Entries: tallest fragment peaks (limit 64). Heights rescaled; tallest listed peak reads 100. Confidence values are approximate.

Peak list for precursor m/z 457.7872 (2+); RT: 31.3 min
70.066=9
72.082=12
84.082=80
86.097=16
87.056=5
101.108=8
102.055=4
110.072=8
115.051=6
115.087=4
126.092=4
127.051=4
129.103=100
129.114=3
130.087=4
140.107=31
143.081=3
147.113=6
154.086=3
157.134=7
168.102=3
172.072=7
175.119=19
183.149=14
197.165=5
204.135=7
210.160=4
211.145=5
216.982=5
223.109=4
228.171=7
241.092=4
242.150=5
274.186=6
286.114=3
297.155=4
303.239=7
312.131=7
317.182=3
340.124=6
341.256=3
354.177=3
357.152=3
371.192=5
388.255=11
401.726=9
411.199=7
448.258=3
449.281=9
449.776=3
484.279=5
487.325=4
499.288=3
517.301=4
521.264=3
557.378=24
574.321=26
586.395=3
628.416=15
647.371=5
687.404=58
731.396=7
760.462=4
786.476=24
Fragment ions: 147.11 = y(1), 204.14 = y(2), 388.26 = y(3), 517.30 = y(4), 574.32 = y(5), 687.40 = y(6), 786.48 = y(7), 228.17 = b(2), 341.26 = b(3), 129.10 = y(1)-H2O, 130.09 = y(1)-NH3, 499.29 = y(4)-H2O, 210.16 = b(2)-H2O, 211.15 = b(2)-NH3, 101.11 = a(1), 371.19 = internal GEK(prop), 484.28 = internal LGEK(prop), 72.08 = immonium V, 84.08 = immonium K-NH3, 86.10 = immonium L/I, 102.06 = immonium E
Candidate sequences: {"KVLGEK(prop)GK": 0.90}
Modifications: propionylation on K6 | Molecular formula: C41H75N11O12 | Calculated mass: 913.5597 Da | Backbone bonds with an ion: 7 of 7 | Protein match: Pyruvate kinase PKM (PKM, P14618) | Protein positions: 256-263 | Organism: Homo sapiens

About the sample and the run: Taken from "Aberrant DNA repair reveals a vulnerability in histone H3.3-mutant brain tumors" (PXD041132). Taxon: Homo sapiens. Experimental condition: strain: U2OS; material: cells (histone gel bands from total extract). The proteins had been digested by trypsin. Mass spectrometer Q Exactive HF, fragmentation HCD.